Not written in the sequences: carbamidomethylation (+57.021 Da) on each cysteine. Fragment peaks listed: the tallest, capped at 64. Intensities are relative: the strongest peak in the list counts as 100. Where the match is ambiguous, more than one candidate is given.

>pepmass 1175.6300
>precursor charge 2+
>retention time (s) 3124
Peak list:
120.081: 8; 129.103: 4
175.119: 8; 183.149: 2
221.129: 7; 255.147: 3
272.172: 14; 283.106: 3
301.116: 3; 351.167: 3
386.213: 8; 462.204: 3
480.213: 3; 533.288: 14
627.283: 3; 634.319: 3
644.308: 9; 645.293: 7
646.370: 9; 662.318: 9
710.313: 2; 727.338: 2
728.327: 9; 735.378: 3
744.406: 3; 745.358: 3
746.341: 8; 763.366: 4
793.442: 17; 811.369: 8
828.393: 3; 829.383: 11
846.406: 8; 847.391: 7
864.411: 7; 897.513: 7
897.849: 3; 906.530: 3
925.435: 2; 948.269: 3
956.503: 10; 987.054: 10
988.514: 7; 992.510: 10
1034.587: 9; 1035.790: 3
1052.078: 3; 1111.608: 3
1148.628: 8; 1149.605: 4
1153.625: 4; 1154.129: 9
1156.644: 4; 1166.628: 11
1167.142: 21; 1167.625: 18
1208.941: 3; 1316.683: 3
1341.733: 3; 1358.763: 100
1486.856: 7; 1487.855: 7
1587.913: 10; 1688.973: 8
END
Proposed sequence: TFEGNLTTKPINGAIFIFNPR
Match confidence: 99%
Next best: none close
Modifications: none
Chemical formula: C109H168N28O30
Precursor error: -1.1 ppm
Matched intensity: 68%
Backbone bonds with an ion: 14 of 20
Source protein: Pre-mRNA-processing-splicing factor 8 (PRPF8, Q6P2Q9)
Residues: 1793-1813
Protein's organism: Homo sapiens
Measured neutral mass: 2349.245 Da
Order not shown by the fragments: T1-E3, G4-L6, P10-I11, G13-A14
Identified fragments:
| m/z | ion |
|---|---|
| 175.12 | y1 |
| 272.17 | y2 |
| 386.21 | y3 |
| 533.29 | y4 |
| 646.37 | y5 |
| 793.44 | y6 |
| 906.53 | y7 |
| 1034.59 | y9 |
| 1148.63 | y10 |
| 1358.76 | y12 |
| 1486.86 | y13 |
| 1587.91 | y14 |
| 1688.97 | y15 |
| 987.05 | y18^2 |
| 662.32 | b6 |
| 763.37 | b7 |
| 864.41 | b8 |
| 992.51 | b9 |
| 1316.68 | b12 |
| 255.15 | y2-NH3 |
| 1341.73 | y12-NH3 |
| 644.31 | b6-H2O |
| 645.29 | b6-NH3 |
| 745.36 | b7-H2O |
| 746.34 | b7-NH3 |
| 846.41 | b8-H2O |
| 847.39 | b8-NH3 |
| 221.13 | a2 |
| 634.32 | a6 |
| 1166.63 | parent-H2O^2 |
| 283.11 | internal EGN-H2O |
| 301.12 | internal EGN |
| 120.08 | immonium F |
| 1487.86 | y13 isotope |

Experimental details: Organism(s): Homo sapiens. Protease for the digest: trypsin. Fragmentation | HCD.